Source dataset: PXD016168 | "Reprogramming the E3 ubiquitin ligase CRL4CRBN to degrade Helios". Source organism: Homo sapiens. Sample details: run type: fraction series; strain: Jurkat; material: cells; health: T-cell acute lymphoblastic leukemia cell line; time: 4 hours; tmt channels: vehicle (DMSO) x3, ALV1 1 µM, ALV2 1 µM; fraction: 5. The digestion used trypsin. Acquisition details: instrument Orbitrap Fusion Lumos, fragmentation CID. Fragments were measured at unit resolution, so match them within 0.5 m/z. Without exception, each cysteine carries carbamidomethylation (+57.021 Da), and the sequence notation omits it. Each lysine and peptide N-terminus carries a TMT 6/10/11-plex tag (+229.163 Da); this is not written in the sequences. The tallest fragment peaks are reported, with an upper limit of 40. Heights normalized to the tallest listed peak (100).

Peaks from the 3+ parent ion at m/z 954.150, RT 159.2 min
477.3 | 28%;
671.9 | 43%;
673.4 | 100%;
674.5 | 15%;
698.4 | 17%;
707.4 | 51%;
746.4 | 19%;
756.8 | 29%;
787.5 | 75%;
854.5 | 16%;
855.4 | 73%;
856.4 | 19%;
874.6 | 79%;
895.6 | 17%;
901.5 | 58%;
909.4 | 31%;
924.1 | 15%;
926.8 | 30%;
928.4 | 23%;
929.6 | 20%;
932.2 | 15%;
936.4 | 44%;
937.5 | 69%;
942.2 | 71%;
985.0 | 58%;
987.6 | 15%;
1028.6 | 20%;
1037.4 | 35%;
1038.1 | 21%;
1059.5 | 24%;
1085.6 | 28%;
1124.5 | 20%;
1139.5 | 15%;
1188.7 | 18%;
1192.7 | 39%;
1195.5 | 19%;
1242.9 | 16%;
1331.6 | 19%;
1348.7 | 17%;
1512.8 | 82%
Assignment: SFPNAYNTAM(+15.99)AVCNSISNPVTK [secure]
Modifications: oxidation on M10 | Calculated mass: 2859.4301 Da | Explained intensity: 67% | Bond coverage: 14 of 21 | Source protein: mRNA-capping enzyme (RNGTT, O60942) | Protein positions: 534-555 | Organism: Homo sapiens | Stretches of unproven order: S1-A5, N7-T8, N14-S15, P19-V20
Fragment annotation:
  477.3 y2
  671.9 b10^2+
  673.4 y4
  674.5 y4 M+1
  698.4 b11-18^2+
  707.4 b11^2+
  746.4 b5
  756.8 b12^2+
  787.5 y5
  874.6 y6
  909.4 b6
  928.4 b15-18^2+
  937.5 b15^2+
  985.0 b16-18^2+
  987.6 y7
  1028.6 b17-18^2+
  1037.4 b17^2+
  1124.5 b8
  1188.7 y9
  1192.7 b20^2+
  1195.5 b9
  1242.9 b21^2+
  1331.6 y10-17
  1348.7 y10
  1512.8 b12